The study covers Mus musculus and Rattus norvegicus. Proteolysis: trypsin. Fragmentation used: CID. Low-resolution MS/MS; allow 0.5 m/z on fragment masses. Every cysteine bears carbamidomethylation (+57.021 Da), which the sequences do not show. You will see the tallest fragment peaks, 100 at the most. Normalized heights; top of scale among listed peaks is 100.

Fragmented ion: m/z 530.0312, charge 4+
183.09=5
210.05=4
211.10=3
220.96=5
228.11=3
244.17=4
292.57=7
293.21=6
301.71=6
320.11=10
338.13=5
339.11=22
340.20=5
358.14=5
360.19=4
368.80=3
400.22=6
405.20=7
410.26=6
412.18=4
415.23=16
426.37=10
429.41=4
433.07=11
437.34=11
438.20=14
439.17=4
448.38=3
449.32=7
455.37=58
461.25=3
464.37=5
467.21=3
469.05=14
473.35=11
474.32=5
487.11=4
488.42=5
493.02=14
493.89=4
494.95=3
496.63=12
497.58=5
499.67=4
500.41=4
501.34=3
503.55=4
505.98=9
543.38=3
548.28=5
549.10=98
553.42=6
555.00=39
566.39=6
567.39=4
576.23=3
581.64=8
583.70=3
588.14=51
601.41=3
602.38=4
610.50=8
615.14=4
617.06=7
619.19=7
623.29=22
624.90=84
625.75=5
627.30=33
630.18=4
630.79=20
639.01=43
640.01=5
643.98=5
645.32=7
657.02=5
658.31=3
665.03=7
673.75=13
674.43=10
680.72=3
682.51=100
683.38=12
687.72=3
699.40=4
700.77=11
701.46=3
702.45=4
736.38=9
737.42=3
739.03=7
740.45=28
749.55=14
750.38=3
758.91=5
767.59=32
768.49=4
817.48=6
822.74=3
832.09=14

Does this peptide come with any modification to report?
No, none.

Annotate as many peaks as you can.
mz,ion
360.19,y3
602.38,y5
639.01,y11²⁺
426.37,y11³⁺
682.51,y12²⁺
493.02,y13³⁺
767.59,y14²⁺
832.09,y15²⁺
588.14,y16³⁺
228.11,b2
627.30,b12²⁺
700.77,b13²⁺
339.11,b3-NH3
437.34,b4-H2O
438.20,b4-NH3
623.29,b6-H2O
736.38,b7-H2O
749.55,b14-H2O²⁺
455.37,b4 or y12³⁺
439.17,b4-NH3 iso1

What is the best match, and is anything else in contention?
QVQVEGLSGNIKFDQNGKR
Reliability: 99%

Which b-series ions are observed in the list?
b2, b12 and b13.

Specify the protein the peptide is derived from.
Glutamate receptor 2 (Gria2, P23819, Mus musculus), residues 350 to 368 (other genes whose proteins hold it: 1).

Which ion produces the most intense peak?
The peak at m/z 682.51 is assigned to y12²⁺, which represents the last 12 residues (SGNIKFDQNGKR), charge 2+.